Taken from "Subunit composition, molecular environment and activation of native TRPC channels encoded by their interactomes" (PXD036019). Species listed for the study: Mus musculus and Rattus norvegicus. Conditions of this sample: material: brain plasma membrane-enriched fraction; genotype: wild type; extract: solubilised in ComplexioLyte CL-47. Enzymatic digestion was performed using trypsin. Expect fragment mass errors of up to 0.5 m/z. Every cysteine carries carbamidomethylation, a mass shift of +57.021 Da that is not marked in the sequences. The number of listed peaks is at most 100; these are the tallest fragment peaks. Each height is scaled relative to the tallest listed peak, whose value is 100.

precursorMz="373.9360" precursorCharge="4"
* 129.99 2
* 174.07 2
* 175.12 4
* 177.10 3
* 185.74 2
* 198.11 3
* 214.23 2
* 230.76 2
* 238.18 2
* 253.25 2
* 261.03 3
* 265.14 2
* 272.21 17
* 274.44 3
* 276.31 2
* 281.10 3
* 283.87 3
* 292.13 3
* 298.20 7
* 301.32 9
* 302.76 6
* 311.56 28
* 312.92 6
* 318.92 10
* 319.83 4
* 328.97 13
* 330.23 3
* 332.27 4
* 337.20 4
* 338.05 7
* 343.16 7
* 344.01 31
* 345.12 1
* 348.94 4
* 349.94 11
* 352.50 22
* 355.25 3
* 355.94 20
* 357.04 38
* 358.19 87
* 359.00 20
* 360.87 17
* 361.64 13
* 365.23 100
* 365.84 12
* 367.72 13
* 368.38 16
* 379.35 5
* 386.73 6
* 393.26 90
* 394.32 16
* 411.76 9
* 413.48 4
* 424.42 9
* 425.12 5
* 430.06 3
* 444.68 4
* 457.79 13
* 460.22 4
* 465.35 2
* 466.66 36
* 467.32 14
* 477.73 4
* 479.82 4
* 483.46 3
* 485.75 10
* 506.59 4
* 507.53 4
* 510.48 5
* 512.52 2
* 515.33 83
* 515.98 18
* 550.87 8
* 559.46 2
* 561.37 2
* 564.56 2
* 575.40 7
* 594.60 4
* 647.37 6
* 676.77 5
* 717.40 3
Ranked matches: {"YKGDKEPNPASMR": "firm, 99%"}
Mods: none; Formula: C63H101N19O21S; Precursor error: +0.6 ppm; Intensity explained: 29%; Cleavages seen: 3 of 12; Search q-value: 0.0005; Measured neutral mass: 1491.715 Da
Ions assigned:
y3	393.26
y5	561.37
b2	292.13
b8(2+)	466.66
b10(3+)	367.72
b8-H2O(2+)	457.79
y9(3+) or b9(3+)	344.01
y9(2+) or b9(2+)	515.33
y3 M+1	394.32